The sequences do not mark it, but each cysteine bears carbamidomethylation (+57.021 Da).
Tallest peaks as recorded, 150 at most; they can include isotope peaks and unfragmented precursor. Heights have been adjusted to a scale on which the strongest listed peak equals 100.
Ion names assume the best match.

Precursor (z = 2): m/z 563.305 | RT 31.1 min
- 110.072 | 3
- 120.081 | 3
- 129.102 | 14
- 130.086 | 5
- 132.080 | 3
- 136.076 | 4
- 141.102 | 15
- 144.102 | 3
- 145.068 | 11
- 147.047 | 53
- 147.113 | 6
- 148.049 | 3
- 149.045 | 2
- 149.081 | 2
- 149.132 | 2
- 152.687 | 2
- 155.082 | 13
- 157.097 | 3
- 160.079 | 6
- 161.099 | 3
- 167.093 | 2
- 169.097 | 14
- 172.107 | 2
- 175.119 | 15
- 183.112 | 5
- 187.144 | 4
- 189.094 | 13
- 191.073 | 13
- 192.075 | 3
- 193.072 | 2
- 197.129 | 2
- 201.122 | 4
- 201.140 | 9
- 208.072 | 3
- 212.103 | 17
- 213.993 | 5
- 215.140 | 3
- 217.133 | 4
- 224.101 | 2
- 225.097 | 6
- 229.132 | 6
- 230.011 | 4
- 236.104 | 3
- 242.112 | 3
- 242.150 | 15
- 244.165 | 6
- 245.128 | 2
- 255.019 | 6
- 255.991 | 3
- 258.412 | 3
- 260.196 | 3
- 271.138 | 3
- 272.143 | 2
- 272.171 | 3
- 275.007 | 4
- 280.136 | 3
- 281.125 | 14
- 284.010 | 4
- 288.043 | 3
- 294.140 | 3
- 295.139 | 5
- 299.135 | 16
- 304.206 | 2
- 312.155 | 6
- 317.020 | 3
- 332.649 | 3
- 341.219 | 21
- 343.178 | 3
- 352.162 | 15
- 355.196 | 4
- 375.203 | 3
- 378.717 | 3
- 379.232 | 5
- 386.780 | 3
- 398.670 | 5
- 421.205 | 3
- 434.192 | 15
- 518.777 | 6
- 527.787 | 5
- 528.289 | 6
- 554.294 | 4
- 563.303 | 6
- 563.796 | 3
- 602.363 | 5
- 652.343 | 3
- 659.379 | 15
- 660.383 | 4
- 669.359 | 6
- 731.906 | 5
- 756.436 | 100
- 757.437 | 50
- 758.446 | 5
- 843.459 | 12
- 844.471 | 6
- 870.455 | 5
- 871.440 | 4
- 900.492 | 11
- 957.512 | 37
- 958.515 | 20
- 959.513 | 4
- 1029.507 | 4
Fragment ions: {"175.119": "y1", "602.363": "y6", "659.379": "y7", "756.436": "y8", "378.717": "y8++", "843.459": "y9", "900.492": "y10", "957.512": "y11", "527.787": "y12++", "169.097": "b2", "518.777": "y12-H2O++", "352.162": "b5-H2O", "141.102": "a2", "554.294": "precursor-H2O++", "563.303": "precursor++", "212.103": "int PGG", "224.101": "int GSP-H2O", "242.112": "int GSP", "242.150": "int AGL", "299.135": "int PGGS", "341.219": "int AGLV", "528.289": "y12++ iso1", "660.383": "y7 iso1", "757.437": "y8 iso1", "758.446": "y8 iso2", "958.515": "y11 iso1", "959.513": "y11 iso2"}
Assignment: APGGSPGSAGLVR - 99%
Chemical formula: C47H80N16O16
Monoisotopic mass: 1124.5938 Da
Share of listed intensity explained: 52%
Cleavages seen: 8 of 12
From protein: Cadherin EGF LAG seven-pass G-type receptor 3 (CELSR3, Q9NYQ7)
Taxon: Homo sapiens
Measured neutral mass: 1124.595 Da
Order not fixed by the main ion series: S8-V12

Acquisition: Biological source: Homo sapiens. Protease used: trypsin. Fragmentation mode: HCD.